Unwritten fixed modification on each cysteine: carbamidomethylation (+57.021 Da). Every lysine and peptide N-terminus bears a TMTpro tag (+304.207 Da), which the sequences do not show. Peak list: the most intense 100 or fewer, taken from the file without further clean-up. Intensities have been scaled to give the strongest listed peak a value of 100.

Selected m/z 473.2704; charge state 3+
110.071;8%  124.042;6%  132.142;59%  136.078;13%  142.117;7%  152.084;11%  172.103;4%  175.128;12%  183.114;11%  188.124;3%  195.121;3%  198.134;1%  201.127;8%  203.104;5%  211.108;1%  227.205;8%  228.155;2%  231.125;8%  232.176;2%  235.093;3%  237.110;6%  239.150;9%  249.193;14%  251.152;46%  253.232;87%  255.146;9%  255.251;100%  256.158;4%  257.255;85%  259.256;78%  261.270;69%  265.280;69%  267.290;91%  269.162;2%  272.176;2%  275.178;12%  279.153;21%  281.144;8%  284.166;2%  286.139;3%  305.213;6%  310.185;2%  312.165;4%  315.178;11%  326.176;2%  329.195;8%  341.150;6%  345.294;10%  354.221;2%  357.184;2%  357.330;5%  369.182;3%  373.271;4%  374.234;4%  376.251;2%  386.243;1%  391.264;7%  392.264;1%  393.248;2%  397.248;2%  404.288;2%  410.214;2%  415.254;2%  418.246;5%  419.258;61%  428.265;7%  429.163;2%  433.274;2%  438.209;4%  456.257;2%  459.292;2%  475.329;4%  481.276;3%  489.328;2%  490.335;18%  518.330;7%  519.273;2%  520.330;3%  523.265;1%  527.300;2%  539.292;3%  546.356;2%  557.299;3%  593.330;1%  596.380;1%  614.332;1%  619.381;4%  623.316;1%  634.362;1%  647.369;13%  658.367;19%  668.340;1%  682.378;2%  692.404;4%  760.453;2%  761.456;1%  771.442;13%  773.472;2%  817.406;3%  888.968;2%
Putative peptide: NVELTEVGPR - 99%
Elemental formula: C55[13C]7H105N15[15N]2O20
Precursor error: -0.3 ppm
Intensity explained: 23%
Bonds covered: 8 of 9
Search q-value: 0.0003
Species: Cricetulus griseus
Precursor neutral mass: 1416.789 Da
Stretches of unproven order: P9-R10
Matched peaks: 272.176 y2, 329.195 y3, 428.265 y4, 557.299 y5, 279.153 y5(2+), 658.367 y6, 771.442 y7, 419.258 b1, 518.330 b2, 647.369 b3, 760.453 b4, 255.146 y2-17, 312.165 y3-17, 539.292 y5-18, 391.264 a1, 490.335 a2, 619.381 a3, 305.213 intact tag, 132.142 reporter, 392.264 a1 iso1, 761.456 b4 iso1

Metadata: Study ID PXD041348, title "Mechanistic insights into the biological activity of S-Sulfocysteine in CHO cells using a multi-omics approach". The sample is from Cricetulus griseus. The sample: run type: fraction series; strain: CHO-K1 GS; material: cells; extract: tryptic peptides, high pH reversed-phase fraction; fraction: fraction 2. Proteins were digested with trypsin. Mass spectrometer used: timsTOF Pro.